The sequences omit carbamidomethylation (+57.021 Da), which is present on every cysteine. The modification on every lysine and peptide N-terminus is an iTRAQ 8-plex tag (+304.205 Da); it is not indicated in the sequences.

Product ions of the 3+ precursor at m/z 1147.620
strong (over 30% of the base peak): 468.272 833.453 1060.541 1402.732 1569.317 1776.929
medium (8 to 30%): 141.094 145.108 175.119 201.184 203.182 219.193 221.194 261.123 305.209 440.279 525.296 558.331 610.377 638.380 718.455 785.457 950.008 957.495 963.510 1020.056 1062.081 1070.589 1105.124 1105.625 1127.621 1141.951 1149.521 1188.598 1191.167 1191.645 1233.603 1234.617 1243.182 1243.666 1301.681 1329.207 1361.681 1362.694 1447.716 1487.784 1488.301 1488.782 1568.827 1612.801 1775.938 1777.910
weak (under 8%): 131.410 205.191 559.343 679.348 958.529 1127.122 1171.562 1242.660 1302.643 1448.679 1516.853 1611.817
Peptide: YGIFGDFEKPYLTLQPEFEAAQIR
Confidence in the match: 99%
Modified residues: only the fixed ones
Molecular formula: C148[13C]14H242N36[15N]2O44
Bond coverage: 14 of 23
From protein: isoleucine--tRNA ligase (PHATRDRAFT_17198, B7FRF4)
Residues: 204-227
Measured neutral mass: 3439.838 Da
Order not fixed by the main ion series: G5-D6, F7-E8, P10-Y11, P16-E19, A20-I23
Peaks accounted for:
175.119  y1
261.123  PY internal
440.279  a1
468.272  b1
525.296  b2
558.331  y5
610.377  a3
638.380  b3
785.457  b4
833.453  b9++
957.495  b6
963.510  b11++
1020.056  b12++
1060.541  y9
1062.081  b13-NH3++
1070.589  b13++
1127.122  b14++
1127.621  b14++ 13C
1141.951  p-NH3+++
1171.562  y10-NH3
1188.598  y10
1191.167  b15++
1233.603  b8
1234.617  b8 13C
1242.660  y18++
1301.681  y11
1402.732  y12
1568.827  b22-NH3++
1569.317  b22-NH3++ 13C
1775.938  y15
1776.929  y15 13C

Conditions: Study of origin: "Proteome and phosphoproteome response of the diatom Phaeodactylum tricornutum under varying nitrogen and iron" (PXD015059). Species of origin: Phaeodactylum tricornutum. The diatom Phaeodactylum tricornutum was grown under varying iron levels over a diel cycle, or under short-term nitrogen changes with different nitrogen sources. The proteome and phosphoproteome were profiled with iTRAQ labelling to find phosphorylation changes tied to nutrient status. Sample details: material: cells. Proteolysis was carried out with trypsin. Instrument = LTQ Orbitrap Velos.